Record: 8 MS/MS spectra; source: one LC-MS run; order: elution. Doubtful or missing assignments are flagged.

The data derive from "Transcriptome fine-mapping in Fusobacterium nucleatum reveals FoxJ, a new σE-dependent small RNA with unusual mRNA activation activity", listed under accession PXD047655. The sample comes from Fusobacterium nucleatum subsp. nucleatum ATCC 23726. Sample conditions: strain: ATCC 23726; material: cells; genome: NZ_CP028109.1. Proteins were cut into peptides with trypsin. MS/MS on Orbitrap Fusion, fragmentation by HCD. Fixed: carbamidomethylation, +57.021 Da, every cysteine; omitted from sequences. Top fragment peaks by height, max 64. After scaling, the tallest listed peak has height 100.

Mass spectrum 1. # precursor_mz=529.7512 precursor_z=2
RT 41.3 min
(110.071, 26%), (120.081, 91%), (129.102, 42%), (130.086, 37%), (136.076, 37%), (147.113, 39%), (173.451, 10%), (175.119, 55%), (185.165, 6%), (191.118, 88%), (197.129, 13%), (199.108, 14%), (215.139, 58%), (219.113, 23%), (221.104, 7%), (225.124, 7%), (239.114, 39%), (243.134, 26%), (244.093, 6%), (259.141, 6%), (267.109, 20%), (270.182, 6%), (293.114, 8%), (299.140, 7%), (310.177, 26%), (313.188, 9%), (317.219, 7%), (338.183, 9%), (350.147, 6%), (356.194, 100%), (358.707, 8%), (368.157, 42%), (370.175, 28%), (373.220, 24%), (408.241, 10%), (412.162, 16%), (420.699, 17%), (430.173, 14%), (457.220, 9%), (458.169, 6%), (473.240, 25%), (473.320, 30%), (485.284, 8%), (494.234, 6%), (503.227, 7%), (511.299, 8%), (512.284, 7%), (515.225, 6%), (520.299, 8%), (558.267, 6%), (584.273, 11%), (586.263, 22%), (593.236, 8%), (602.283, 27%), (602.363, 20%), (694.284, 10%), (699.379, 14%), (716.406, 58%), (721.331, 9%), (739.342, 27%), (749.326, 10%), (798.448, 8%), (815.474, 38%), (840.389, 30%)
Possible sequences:
- AFTHEYYK | 99%
Mods: none
Share of listed intensity explained: 57%
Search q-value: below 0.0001
Annotation:
(110.071, 26%) = imm H, (120.081, 91%) = imm F, (129.102, 42%) = y1-H2O, (130.086, 37%) = y1-NH3, (136.076, 37%) = imm Y, (147.113, 39%) = y1, (173.451, 10%) = n/a, (175.119, 55%) = n/a, (185.165, 6%) = n/a, (191.118, 88%) = a2, (197.129, 13%) = n/a, (199.108, 14%) = n/a, (215.139, 58%) = n/a, (219.113, 23%) = b2, (221.104, 7%) = int(TH-H2O), (225.124, 7%) = n/a, (239.114, 39%) = int(TH), (243.134, 26%) = n/a, (244.093, 6%) = n/a, (259.141, 6%) = n/a, (267.109, 20%) = int(HE), (270.182, 6%) = n/a, (293.114, 8%) = int(EY), (299.140, 7%) = n/a, (310.177, 26%) = y2, (313.188, 9%) = n/a, (317.219, 7%) = n/a, (338.183, 9%) = n/a, (350.147, 6%) = int(THE-H2O), (356.194, 100%) = n/a, (358.707, 8%) = n/a, (368.157, 42%) = int(THE), (370.175, 28%) = y5++, (373.220, 24%) = n/a, (408.241, 10%) = n/a, (412.162, 16%) = int(HEY-H2O), (420.699, 17%) = y6++, (430.173, 14%) = int(HEY), (457.220, 9%) = b4, (458.169, 6%) = n/a, (473.240, 25%) = y3, (473.320, 30%) = n/a, (485.284, 8%) = n/a, (494.234, 6%) = y7++, (503.227, 7%) = n/a, (511.299, 8%) = n/a, (512.284, 7%) = n/a, (515.225, 6%) = int(FTHE), (520.299, 8%) = n/a, (558.267, 6%) = a5, (584.273, 11%) = y4-H2O, (586.263, 22%) = b5, (593.236, 8%) = int(HEYY), (602.283, 27%) = y4, (602.363, 20%) = n/a, (694.284, 10%) = n/a, (699.379, 14%) = n/a, (716.406, 58%) = n/a, (721.331, 9%) = y5-H2O, (739.342, 27%) = y5, (749.326, 10%) = b6, (798.448, 8%) = n/a, (815.474, 38%) = n/a, (840.389, 30%) = y6
Probably co-isolated: ELVNEGLKR (2+), giving 175.12: y1; 243.13: b2; 473.32: y4; 602.36: y5; 716.41: y6; 815.47: y7

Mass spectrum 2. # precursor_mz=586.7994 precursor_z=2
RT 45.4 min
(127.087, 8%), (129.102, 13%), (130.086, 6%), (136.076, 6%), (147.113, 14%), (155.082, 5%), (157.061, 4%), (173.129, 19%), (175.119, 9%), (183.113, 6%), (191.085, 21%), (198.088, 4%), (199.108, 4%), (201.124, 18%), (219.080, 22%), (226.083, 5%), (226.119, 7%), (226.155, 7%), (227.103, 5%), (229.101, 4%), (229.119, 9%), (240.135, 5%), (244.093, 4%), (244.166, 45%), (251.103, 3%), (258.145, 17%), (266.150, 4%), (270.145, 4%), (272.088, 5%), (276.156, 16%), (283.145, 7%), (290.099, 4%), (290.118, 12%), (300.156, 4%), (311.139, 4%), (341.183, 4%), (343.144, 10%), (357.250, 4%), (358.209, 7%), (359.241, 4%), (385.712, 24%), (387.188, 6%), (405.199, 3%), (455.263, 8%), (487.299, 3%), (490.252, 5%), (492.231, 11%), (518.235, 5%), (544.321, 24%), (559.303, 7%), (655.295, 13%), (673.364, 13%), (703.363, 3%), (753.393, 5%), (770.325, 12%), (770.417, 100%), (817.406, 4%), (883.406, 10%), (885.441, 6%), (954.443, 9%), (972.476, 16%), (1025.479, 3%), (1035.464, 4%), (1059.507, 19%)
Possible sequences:
- ISSDPEGQALR | 99%
Mods: none
Share of listed intensity explained: 43%
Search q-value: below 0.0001
Annotation:
(127.087, 8%) = n/a, (129.102, 13%) = n/a, (130.086, 6%) = n/a, (136.076, 6%) = n/a, (147.113, 14%) = n/a, (155.082, 5%) = n/a, (157.061, 4%) = n/a, (173.129, 19%) = a2, (175.119, 9%) = y1, (183.113, 6%) = b2-H2O, (191.085, 21%) = n/a, (198.088, 4%) = n/a, (199.108, 4%) = int(PE-CO), (201.124, 18%) = b2, (219.080, 22%) = n/a, (226.083, 5%) = n/a, (226.119, 7%) = n/a, (226.155, 7%) = n/a, (227.103, 5%) = int(PE), (229.101, 4%) = n/a, (229.119, 9%) = n/a, (240.135, 5%) = n/a, (244.093, 4%) = n/a, (244.166, 45%) = n/a, (251.103, 3%) = n/a, (258.145, 17%) = n/a, (266.150, 4%) = n/a, (270.145, 4%) = b3-H2O, (272.088, 5%) = int(SSD-H2O), (276.156, 16%) = n/a, (283.145, 7%) = n/a, (290.099, 4%) = int(SSD), (290.118, 12%) = n/a, (300.156, 4%) = n/a, (311.139, 4%) = n/a, (341.183, 4%) = n/a, (343.144, 10%) = n/a, (357.250, 4%) = n/a, (358.209, 7%) = n/a, (359.241, 4%) = y3, (385.712, 24%) = y7++, (387.188, 6%) = n/a, (405.199, 3%) = n/a, (455.263, 8%) = n/a, (487.299, 3%) = y4, (490.252, 5%) = n/a, (492.231, 11%) = n/a, (518.235, 5%) = n/a, (544.321, 24%) = y5, (559.303, 7%) = n/a, (655.295, 13%) = n/a, (673.364, 13%) = y6, (703.363, 3%) = n/a, (753.393, 5%) = y7-NH3, (770.325, 12%) = n/a, (770.417, 100%) = y7, (817.406, 4%) = n/a, (883.406, 10%) = n/a, (885.441, 6%) = y8, (954.443, 9%) = n/a, (972.476, 16%) = y9, (1025.479, 3%) = n/a, (1035.464, 4%) = n/a, (1059.507, 19%) = y10
Probably co-isolated: M(ox)AALDYSEEK (2+), giving 147.11: y1; 219.08: b2; 276.16: y2; 290.12: b3; 405.20: y3; 492.23: y4; 655.30: y5; 770.33: y6; 883.41: y7; 954.44: y8; 1025.48: y9

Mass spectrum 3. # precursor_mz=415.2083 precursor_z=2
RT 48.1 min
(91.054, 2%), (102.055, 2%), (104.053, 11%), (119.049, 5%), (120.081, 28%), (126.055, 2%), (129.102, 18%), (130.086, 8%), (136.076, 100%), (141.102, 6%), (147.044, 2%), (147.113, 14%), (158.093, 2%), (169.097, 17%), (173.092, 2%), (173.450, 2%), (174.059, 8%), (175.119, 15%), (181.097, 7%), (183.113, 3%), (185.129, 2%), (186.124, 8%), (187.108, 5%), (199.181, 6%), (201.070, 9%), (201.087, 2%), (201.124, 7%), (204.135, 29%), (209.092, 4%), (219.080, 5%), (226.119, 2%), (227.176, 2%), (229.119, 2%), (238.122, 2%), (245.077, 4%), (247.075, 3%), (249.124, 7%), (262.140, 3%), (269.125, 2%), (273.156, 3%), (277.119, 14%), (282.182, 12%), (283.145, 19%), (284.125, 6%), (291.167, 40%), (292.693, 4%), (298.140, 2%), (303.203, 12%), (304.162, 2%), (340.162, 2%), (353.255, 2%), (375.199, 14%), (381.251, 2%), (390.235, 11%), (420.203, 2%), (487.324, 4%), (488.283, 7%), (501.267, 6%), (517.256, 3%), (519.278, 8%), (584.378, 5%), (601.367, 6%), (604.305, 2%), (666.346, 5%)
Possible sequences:
- YFEVSGK | 99%
Mods: none
Share of listed intensity explained: 60%
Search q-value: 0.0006
Annotation:
(91.054, 2%) = n/a, (102.055, 2%) = imm E, (104.053, 11%) = n/a, (119.049, 5%) = n/a, (120.081, 28%) = imm F, (126.055, 2%) = n/a, (129.102, 18%) = y1-H2O, (130.086, 8%) = y1-NH3, (136.076, 100%) = imm Y, (141.102, 6%) = n/a, (147.044, 2%) = n/a, (147.113, 14%) = y1, (158.093, 2%) = n/a, (169.097, 17%) = n/a, (173.092, 2%) = n/a, (173.450, 2%) = n/a, (174.059, 8%) = n/a, (175.119, 15%) = n/a, (181.097, 7%) = n/a, (183.113, 3%) = n/a, (185.129, 2%) = n/a, (186.124, 8%) = y2-H2O, (187.108, 5%) = y2-NH3, (199.181, 6%) = n/a, (201.070, 9%) = n/a, (201.087, 2%) = n/a, (201.124, 7%) = int(EV-CO), (204.135, 29%) = y2, (209.092, 4%) = n/a, (219.080, 5%) = n/a, (226.119, 2%) = n/a, (227.176, 2%) = n/a, (229.119, 2%) = int(EV), (238.122, 2%) = n/a, (245.077, 4%) = n/a, (247.075, 3%) = n/a, (249.124, 7%) = int(FE-CO), (262.140, 3%) = n/a, (269.125, 2%) = n/a, (273.156, 3%) = y3-H2O, (277.119, 14%) = int(FE), (282.182, 12%) = n/a, (283.145, 19%) = a2, (284.125, 6%) = n/a, (291.167, 40%) = y3, (292.693, 4%) = n/a, (298.140, 2%) = n/a, (303.203, 12%) = n/a, (304.162, 2%) = n/a, (340.162, 2%) = n/a, (353.255, 2%) = n/a, (375.199, 14%) = n/a, (381.251, 2%) = n/a, (390.235, 11%) = y4, (420.203, 2%) = n/a, (487.324, 4%) = n/a, (488.283, 7%) = n/a, (501.267, 6%) = y5-H2O, (517.256, 3%) = n/a, (519.278, 8%) = y5, (584.378, 5%) = n/a, (601.367, 6%) = n/a, (604.305, 2%) = n/a, (666.346, 5%) = y6

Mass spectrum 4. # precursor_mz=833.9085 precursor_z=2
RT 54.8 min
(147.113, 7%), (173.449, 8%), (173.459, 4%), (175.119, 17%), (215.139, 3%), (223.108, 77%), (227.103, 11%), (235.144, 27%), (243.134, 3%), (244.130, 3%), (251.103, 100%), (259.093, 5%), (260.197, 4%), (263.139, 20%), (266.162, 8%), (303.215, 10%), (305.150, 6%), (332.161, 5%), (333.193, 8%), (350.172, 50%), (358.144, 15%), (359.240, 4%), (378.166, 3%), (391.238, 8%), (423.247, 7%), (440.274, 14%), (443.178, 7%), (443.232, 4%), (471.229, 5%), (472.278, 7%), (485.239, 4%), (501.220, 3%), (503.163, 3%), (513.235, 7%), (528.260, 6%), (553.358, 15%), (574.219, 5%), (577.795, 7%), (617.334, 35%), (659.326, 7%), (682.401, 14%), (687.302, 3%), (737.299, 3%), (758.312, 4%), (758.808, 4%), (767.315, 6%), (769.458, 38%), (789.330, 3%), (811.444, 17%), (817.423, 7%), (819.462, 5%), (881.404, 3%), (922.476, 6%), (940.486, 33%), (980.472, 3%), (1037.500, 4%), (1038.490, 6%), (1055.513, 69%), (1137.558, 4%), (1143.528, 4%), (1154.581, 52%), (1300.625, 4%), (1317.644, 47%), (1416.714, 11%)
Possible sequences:
- SYVYVDEEEIHKR | 99%
Mods: none
Share of listed intensity explained: 75%
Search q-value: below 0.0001
Annotation:
(147.113, 7%) = n/a, (173.449, 8%) = n/a, (173.459, 4%) = n/a, (175.119, 17%) = y1, (215.139, 3%) = int(EI-CO), (223.108, 77%) = a2, (227.103, 11%) = n/a, (235.144, 27%) = int(YV-CO), (243.134, 3%) = int(EI), (244.130, 3%) = n/a, (251.103, 100%) = b2, (259.093, 5%) = int(EE), (260.197, 4%) = n/a, (263.139, 20%) = int(YV), (266.162, 8%) = int(HK), (303.215, 10%) = y2, (305.150, 6%) = n/a, (332.161, 5%) = b3-H2O, (333.193, 8%) = n/a, (350.172, 50%) = b3, (358.144, 15%) = n/a, (359.240, 4%) = n/a, (378.166, 3%) = int(YVD), (391.238, 8%) = n/a, (423.247, 7%) = y3-NH3, (440.274, 14%) = y3, (443.178, 7%) = n/a, (443.232, 4%) = n/a, (471.229, 5%) = n/a, (472.278, 7%) = n/a, (485.239, 4%) = a4, (501.220, 3%) = int(EEEI), (503.163, 3%) = int(DEEE), (513.235, 7%) = b4, (528.260, 6%) = y8++, (553.358, 15%) = y4, (574.219, 5%) = n/a, (577.795, 7%) = y9++, (617.334, 35%) = n/a, (659.326, 7%) = y10++, (682.401, 14%) = y5, (687.302, 3%) = n/a, (737.299, 3%) = n/a, (758.312, 4%) = n/a, (758.808, 4%) = n/a, (767.315, 6%) = n/a, (769.458, 38%) = n/a, (789.330, 3%) = n/a, (811.444, 17%) = y6, (817.423, 7%) = n/a, (819.462, 5%) = n/a, (881.404, 3%) = n/a, (922.476, 6%) = y7-H2O, (940.486, 33%) = y7, (980.472, 3%) = n/a, (1037.500, 4%) = y8-H2O, (1038.490, 6%) = y8-NH3, (1055.513, 69%) = y8, (1137.558, 4%) = y9-NH3, (1143.528, 4%) = n/a, (1154.581, 52%) = y9, (1300.625, 4%) = y10-NH3, (1317.644, 47%) = y10, (1416.714, 11%) = y11

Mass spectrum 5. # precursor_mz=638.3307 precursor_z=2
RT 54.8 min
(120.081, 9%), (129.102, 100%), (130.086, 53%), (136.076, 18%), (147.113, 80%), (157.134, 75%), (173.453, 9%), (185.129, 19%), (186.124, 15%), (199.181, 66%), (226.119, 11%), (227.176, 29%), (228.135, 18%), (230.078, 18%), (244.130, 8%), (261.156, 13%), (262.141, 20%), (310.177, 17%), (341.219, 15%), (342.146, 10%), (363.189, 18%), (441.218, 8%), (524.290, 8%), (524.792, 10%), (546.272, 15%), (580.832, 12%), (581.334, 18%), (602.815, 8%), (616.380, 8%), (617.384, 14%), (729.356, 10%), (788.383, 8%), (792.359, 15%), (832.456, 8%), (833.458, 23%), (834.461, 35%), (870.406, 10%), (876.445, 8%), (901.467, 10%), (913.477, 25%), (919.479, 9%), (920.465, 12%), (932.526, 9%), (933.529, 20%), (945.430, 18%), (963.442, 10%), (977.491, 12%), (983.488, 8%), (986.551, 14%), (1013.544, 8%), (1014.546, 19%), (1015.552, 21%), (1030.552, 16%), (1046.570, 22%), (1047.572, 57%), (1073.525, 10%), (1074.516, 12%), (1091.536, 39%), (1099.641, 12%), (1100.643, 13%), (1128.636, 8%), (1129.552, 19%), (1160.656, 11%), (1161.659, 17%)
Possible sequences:
- KYHDMILNNK | 90%
Mods: none
Share of listed intensity explained: 24%
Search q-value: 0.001
Annotation:
(120.081, 9%) = n/a, (129.102, 100%) = y1-H2O, (130.086, 53%) = y1-NH3, (136.076, 18%) = imm Y, (147.113, 80%) = y1, (157.134, 75%) = n/a, (173.453, 9%) = n/a, (185.129, 19%) = n/a, (186.124, 15%) = n/a, (199.181, 66%) = n/a, (226.119, 11%) = n/a, (227.176, 29%) = n/a, (228.135, 18%) = n/a, (230.078, 18%) = n/a, (244.130, 8%) = y2-NH3, (261.156, 13%) = y2, (262.141, 20%) = n/a, (310.177, 17%) = n/a, (341.219, 15%) = n/a, (342.146, 10%) = n/a, (363.189, 18%) = n/a, (441.218, 8%) = n/a, (524.290, 8%) = n/a, (524.792, 10%) = n/a, (546.272, 15%) = n/a, (580.832, 12%) = n/a, (581.334, 18%) = n/a, (602.815, 8%) = n/a, (616.380, 8%) = n/a, (617.384, 14%) = n/a, (729.356, 10%) = n/a, (788.383, 8%) = b6, (792.359, 15%) = n/a, (832.456, 8%) = n/a, (833.458, 23%) = n/a, (834.461, 35%) = n/a, (870.406, 10%) = n/a, (876.445, 8%) = n/a, (901.467, 10%) = b7, (913.477, 25%) = n/a, (919.479, 9%) = n/a, (920.465, 12%) = n/a, (932.526, 9%) = n/a, (933.529, 20%) = n/a, (945.430, 18%) = n/a, (963.442, 10%) = n/a, (977.491, 12%) = n/a, (983.488, 8%) = n/a, (986.551, 14%) = n/a, (1013.544, 8%) = n/a, (1014.546, 19%) = n/a, (1015.552, 21%) = n/a, (1030.552, 16%) = n/a, (1046.570, 22%) = n/a, (1047.572, 57%) = n/a, (1073.525, 10%) = n/a, (1074.516, 12%) = n/a, (1091.536, 39%) = n/a, (1099.641, 12%) = n/a, (1100.643, 13%) = n/a, (1128.636, 8%) = n/a, (1129.552, 19%) = b9, (1160.656, 11%) = n/a, (1161.659, 17%) = n/a

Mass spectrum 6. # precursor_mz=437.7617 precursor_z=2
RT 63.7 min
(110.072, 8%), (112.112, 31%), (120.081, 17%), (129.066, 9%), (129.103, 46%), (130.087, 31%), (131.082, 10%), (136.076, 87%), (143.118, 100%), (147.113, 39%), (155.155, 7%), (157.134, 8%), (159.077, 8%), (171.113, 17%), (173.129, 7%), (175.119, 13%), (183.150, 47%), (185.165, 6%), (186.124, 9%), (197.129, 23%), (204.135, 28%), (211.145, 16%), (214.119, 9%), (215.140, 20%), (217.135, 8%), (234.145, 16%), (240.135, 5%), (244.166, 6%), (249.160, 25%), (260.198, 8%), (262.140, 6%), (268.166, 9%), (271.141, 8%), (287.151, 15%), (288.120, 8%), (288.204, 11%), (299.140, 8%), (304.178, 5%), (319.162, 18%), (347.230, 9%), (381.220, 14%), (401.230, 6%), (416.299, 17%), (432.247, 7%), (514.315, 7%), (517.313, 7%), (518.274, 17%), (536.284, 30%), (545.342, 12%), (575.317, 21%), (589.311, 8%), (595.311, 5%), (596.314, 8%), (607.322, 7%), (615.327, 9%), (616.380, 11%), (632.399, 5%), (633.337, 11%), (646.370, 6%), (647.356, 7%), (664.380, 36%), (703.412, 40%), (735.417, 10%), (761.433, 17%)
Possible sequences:
- EAKERLK selected as M+1 | 75%
- another sequence or form | 25%
Annotation:
(110.072, 8%) = n/a, (112.112, 31%) = n/a, (120.081, 17%) = n/a, (129.066, 9%) = n/a, (129.103, 46%) = y1-H2O, (130.087, 31%) = y1-NH3, (131.082, 10%) = n/a, (136.076, 87%) = n/a, (143.118, 100%) = n/a, (147.113, 39%) = y1, (155.155, 7%) = n/a, (157.134, 8%) = n/a, (159.077, 8%) = n/a, (171.113, 17%) = n/a, (173.129, 7%) = n/a, (175.119, 13%) = n/a, (183.150, 47%) = n/a, (185.165, 6%) = n/a, (186.124, 9%) = n/a, (197.129, 23%) = n/a, (204.135, 28%) = n/a, (211.145, 16%) = n/a, (214.119, 9%) = n/a, (215.140, 20%) = n/a, (217.135, 8%) = n/a, (234.145, 16%) = n/a, (240.135, 5%) = n/a, (244.166, 6%) = n/a, (249.160, 25%) = n/a, (260.198, 8%) = y2, (262.140, 6%) = n/a, (268.166, 9%) = n/a, (271.141, 8%) = n/a, (287.151, 15%) = n/a, (288.120, 8%) = n/a, (288.204, 11%) = n/a, (299.140, 8%) = n/a, (304.178, 5%) = n/a, (319.162, 18%) = n/a, (347.230, 9%) = n/a, (381.220, 14%) = n/a, (401.230, 6%) = n/a, (416.299, 17%) = y3, (432.247, 7%) = n/a, (514.315, 7%) = n/a, (517.313, 7%) = n/a, (518.274, 17%) = n/a, (536.284, 30%) = n/a, (545.342, 12%) = y4, (575.317, 21%) = n/a, (589.311, 8%) = n/a, (595.311, 5%) = n/a, (596.314, 8%) = b5-H2O, (607.322, 7%) = n/a, (615.327, 9%) = n/a, (616.380, 11%) = n/a, (632.399, 5%) = n/a, (633.337, 11%) = n/a, (646.370, 6%) = n/a, (647.356, 7%) = n/a, (664.380, 36%) = n/a, (703.412, 40%) = n/a, (735.417, 10%) = n/a, (761.433, 17%) = n/a

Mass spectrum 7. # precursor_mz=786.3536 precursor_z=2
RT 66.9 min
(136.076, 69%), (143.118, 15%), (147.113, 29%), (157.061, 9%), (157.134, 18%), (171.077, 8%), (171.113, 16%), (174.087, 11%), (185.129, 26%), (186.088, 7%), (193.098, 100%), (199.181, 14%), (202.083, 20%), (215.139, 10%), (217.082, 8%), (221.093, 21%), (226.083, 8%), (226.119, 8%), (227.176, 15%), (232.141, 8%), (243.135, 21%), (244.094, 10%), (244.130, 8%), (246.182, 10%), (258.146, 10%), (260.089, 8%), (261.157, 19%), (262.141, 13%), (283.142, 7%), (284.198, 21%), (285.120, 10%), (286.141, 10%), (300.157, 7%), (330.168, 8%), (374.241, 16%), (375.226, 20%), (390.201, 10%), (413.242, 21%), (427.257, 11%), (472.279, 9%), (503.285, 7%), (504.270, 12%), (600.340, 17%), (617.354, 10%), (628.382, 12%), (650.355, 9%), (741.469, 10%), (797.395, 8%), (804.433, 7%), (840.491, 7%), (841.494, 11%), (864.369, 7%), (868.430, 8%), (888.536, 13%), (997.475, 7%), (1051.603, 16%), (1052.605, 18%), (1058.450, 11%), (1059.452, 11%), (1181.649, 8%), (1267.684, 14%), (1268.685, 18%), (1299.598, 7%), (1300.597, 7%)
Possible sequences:
- IAAGDM(ox)EAM(ox)FELNK | 90%
Mods: oxidation on M6 and oxidation on M9
Share of listed intensity explained: 18%
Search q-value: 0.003
Annotation:
(136.076, 69%) = n/a, (143.118, 15%) = n/a, (147.113, 29%) = y1, (157.061, 9%) = n/a, (157.134, 18%) = a2, (171.077, 8%) = n/a, (171.113, 16%) = n/a, (174.087, 11%) = n/a, (185.129, 26%) = b2, (186.088, 7%) = n/a, (193.098, 100%) = n/a, (199.181, 14%) = n/a, (202.083, 20%) = n/a, (215.139, 10%) = n/a, (217.082, 8%) = n/a, (221.093, 21%) = n/a, (226.083, 8%) = n/a, (226.119, 8%) = n/a, (227.176, 15%) = n/a, (232.141, 8%) = n/a, (243.135, 21%) = n/a, (244.094, 10%) = n/a, (244.130, 8%) = y2-NH3, (246.182, 10%) = n/a, (258.146, 10%) = n/a, (260.089, 8%) = n/a, (261.157, 19%) = y2, (262.141, 13%) = n/a, (283.142, 7%) = n/a, (284.198, 21%) = n/a, (285.120, 10%) = n/a, (286.141, 10%) = n/a, (300.157, 7%) = n/a, (330.168, 8%) = n/a, (374.241, 16%) = y3, (375.226, 20%) = n/a, (390.201, 10%) = n/a, (413.242, 21%) = n/a, (427.257, 11%) = n/a, (472.279, 9%) = n/a, (503.285, 7%) = y4, (504.270, 12%) = n/a, (600.340, 17%) = n/a, (617.354, 10%) = n/a, (628.382, 12%) = n/a, (650.355, 9%) = y5, (741.469, 10%) = n/a, (797.395, 8%) = y6, (804.433, 7%) = y7-CH4SO, (840.491, 7%) = n/a, (841.494, 11%) = n/a, (864.369, 7%) = n/a, (868.430, 8%) = y7, (888.536, 13%) = n/a, (997.475, 7%) = y8, (1051.603, 16%) = n/a, (1052.605, 18%) = n/a, (1058.450, 11%) = n/a, (1059.452, 11%) = n/a, (1181.649, 8%) = n/a, (1267.684, 14%) = n/a, (1268.685, 18%) = n/a, (1299.598, 7%) = n/a, (1300.597, 7%) = n/a
Probably co-isolated: NSTSEYFIRPEVK (2+), giving 202.08: b2; 246.18: y2; 375.23: y3; 472.28: y4; 628.38: y5; 741.47: y6; 888.54: y7; 1051.60: y8

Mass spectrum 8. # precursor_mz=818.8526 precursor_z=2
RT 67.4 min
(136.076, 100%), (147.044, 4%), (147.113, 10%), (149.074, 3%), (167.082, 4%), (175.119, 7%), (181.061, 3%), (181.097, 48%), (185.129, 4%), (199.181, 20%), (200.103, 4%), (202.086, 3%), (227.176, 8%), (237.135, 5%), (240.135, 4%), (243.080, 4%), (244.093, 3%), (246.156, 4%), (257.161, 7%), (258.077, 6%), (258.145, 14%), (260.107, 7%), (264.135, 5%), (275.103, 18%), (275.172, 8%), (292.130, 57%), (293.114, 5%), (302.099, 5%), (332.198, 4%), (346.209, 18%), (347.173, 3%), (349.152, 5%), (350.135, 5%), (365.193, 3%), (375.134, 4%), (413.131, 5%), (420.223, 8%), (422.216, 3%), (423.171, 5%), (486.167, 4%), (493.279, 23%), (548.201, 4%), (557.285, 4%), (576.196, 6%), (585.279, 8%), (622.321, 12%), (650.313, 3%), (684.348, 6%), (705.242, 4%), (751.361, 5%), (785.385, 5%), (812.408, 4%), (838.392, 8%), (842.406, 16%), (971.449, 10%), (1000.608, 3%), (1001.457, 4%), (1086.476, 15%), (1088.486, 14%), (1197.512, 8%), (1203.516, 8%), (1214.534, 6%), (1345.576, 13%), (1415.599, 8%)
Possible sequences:
- YQMQDEGYEFAQK | 99%
Mods: none
Share of listed intensity explained: 61%
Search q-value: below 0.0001
Annotation:
(136.076, 100%) = imm Y, (147.044, 4%) = n/a, (147.113, 10%) = y1, (149.074, 3%) = n/a, (167.082, 4%) = n/a, (175.119, 7%) = n/a, (181.061, 3%) = n/a, (181.097, 48%) = n/a, (185.129, 4%) = n/a, (199.181, 20%) = n/a, (200.103, 4%) = int(AQ), (202.086, 3%) = n/a, (227.176, 8%) = n/a, (237.135, 5%) = n/a, (240.135, 4%) = n/a, (243.080, 4%) = n/a, (244.093, 3%) = int(QD), (246.156, 4%) = n/a, (257.161, 7%) = y2-H2O, (258.077, 6%) = n/a, (258.145, 14%) = y2-NH3, (260.107, 7%) = int(QM), (264.135, 5%) = a2, (275.103, 18%) = b2-NH3, (275.172, 8%) = y2, (292.130, 57%) = b2, (293.114, 5%) = int(YE), (302.099, 5%) = int(DEG), (332.198, 4%) = n/a, (346.209, 18%) = y3, (347.173, 3%) = int(FAQ), (349.152, 5%) = n/a, (350.135, 5%) = int(EGY), (365.193, 3%) = n/a, (375.134, 4%) = int(MQD), (413.131, 5%) = n/a, (420.223, 8%) = n/a, (422.216, 3%) = n/a, (423.171, 5%) = b3, (486.167, 4%) = n/a, (493.279, 23%) = y4, (548.201, 4%) = n/a, (557.285, 4%) = n/a, (576.196, 6%) = n/a, (585.279, 8%) = n/a, (622.321, 12%) = y5, (650.313, 3%) = n/a, (684.348, 6%) = n/a, (705.242, 4%) = n/a, (751.361, 5%) = n/a, (785.385, 5%) = y6, (812.408, 4%) = n/a, (838.392, 8%) = n/a, (842.406, 16%) = y7, (971.449, 10%) = y8, (1000.608, 3%) = n/a, (1001.457, 4%) = n/a, (1086.476, 15%) = y9, (1088.486, 14%) = n/a, (1197.512, 8%) = y10-NH3, (1203.516, 8%) = n/a, (1214.534, 6%) = y10, (1345.576, 13%) = y11, (1415.599, 8%) = n/a